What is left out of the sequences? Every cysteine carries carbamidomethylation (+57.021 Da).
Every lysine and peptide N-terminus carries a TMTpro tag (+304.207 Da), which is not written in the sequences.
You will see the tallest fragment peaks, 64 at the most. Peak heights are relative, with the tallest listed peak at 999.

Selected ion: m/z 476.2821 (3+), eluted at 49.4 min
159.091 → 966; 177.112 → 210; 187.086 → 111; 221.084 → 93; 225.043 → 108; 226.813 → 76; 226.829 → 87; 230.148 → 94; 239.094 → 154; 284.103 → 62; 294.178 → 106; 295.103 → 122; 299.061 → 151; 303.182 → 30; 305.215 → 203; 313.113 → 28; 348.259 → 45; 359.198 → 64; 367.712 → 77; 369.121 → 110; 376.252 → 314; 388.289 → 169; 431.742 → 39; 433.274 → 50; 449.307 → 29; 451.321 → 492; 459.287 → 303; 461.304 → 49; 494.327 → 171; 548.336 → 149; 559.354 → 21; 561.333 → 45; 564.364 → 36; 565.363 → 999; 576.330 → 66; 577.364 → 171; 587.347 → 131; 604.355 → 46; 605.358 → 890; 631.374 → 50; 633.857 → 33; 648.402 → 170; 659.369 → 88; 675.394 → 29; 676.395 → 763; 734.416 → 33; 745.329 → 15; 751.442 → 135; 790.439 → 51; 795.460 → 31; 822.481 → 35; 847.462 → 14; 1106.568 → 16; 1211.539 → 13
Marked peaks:
| m/z | ion |
|---|---|
| 451.321 | y1 +K |
| 565.363 | y2 +N |
| 751.442 | y3 +W |
| 822.481 | y4 +A |
| 376.252 | b1 +A |
| 605.358 | b3 +TQ |
| 676.395 | b4 +A |
| 548.336 | y2-NH3 |
| 734.416 | y3-NH3 |
| 367.712 | y3-NH3++ |
| 459.287 | b2-H2O |
| 587.347 | b3-H2O |
| 659.369 | b4-NH3 |
| 348.259 | a1 |
| 449.307 | a2 |
| 577.364 | a3 |
| 648.402 | a4 |
| 159.091 | imm W |
| 305.215 | whole tag |
Proposed peptide: ATQAWNK (prob. 99%)
Theoretical neutral mass: 1425.8225 Da
Matched intensity: 70%
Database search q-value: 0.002
Protein match: Serine protease, subtilase family (Bd2269, Q6MKV8)
Species: Bdellovibrio bacteriovorus
Observed mass: 1425.824 Da
Stretches of unproven order: T2-Q3

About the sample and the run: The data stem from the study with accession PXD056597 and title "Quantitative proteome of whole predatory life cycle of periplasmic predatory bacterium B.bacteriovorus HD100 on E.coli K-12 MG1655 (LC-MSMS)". The analysed material came from Bdellovibrio bacteriovorus HD100. Sample conditions: strain: HD100 and K-12 MG1655; material: cell pellet; genotype: wild type; medium: Ca/HEPES buffer. Peptides were produced with trypsin as the protease. Recorded on Orbitrap Fusion Lumos.